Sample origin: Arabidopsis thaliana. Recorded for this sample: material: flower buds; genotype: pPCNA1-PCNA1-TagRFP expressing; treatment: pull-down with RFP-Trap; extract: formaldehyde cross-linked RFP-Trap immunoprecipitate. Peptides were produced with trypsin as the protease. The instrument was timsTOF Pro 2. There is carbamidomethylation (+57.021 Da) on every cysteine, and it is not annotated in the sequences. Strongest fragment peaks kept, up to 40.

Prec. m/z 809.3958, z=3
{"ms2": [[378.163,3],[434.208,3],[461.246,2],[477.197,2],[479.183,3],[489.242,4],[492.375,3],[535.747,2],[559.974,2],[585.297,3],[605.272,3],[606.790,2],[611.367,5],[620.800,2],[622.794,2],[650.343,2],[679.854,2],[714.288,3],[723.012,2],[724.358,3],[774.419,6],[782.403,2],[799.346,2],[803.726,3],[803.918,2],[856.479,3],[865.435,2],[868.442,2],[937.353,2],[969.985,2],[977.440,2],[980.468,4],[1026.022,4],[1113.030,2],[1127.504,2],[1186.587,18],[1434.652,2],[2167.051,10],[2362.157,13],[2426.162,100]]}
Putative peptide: LM(ox)DIDSEHLGIPDAEYHSIVR
Match probability: 90%
PTMs: oxidation on M2 | Error: +3.0 ppm | Backbone bonds with an ion: 9 of 20 | Precursor neutral mass: 2425.166 Da
Fragment ions: a4 (461.246), int. DAEY (479.183), b4 (489.242), b9^2 (535.747), y5 (611.367), b11^2 (620.800), y11^2 (650.343), y6 (774.419), parent-NH3^3 (803.726), y14^2 (803.918), y15^2 (868.442), y18^2 (1026.022), b10 (1127.504), y10 (1186.587), b13-H2O (1434.652), parent (2426.162)